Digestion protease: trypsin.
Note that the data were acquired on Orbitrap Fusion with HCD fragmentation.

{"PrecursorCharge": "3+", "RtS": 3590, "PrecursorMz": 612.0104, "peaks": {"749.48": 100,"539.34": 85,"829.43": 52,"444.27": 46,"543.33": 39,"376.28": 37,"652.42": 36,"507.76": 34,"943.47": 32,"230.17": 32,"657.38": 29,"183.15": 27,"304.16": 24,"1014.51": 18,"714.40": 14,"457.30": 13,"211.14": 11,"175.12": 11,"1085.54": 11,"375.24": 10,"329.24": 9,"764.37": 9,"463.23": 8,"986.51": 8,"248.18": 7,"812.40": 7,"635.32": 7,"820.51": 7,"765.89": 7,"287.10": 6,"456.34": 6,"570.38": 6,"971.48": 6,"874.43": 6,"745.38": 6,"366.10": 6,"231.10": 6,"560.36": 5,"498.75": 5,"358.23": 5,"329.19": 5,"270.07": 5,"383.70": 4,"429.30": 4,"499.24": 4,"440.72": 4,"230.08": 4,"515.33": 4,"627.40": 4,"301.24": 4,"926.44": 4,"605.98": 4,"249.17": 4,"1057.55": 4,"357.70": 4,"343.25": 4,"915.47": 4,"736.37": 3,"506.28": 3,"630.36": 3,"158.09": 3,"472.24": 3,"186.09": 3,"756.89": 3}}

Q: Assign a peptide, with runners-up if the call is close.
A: (+229.16)-VDVNGDNAAPLYK(+229.16)
Confidence in the match: 0.99

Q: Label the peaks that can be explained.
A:
| m/z | ion |
|---|---|
| 158.09 | int(NA-28) |
| 183.15 | int(PL-28) |
| 186.09 | int(NA) |
| 211.14 | int(PL) |
| 230.08 | int(DN) |
| 230.17 | whole tag |
| 287.10 | int(NGD) |
| 301.24 | a1 |
| 329.24 | b1 |
| 375.24 | y4^2 |
| 376.28 | y1 |
| 444.27 | b2 |
| 515.33 | a3 |
| 539.34 | y2 |
| 543.33 | b3 |
| 652.42 | y3 |
| 657.38 | b4 |
| 714.40 | b5 |
| 749.48 | y4 |
| 812.40 | b6-17 |
| 820.51 | y5 |
| 829.43 | b6 |
| 915.47 | a7 |
| 926.44 | b7-17 |
| 943.47 | b7 |
| 986.51 | a8 |
| 1014.51 | b8 |
| 1057.55 | a9 |
| 1085.54 | b9 |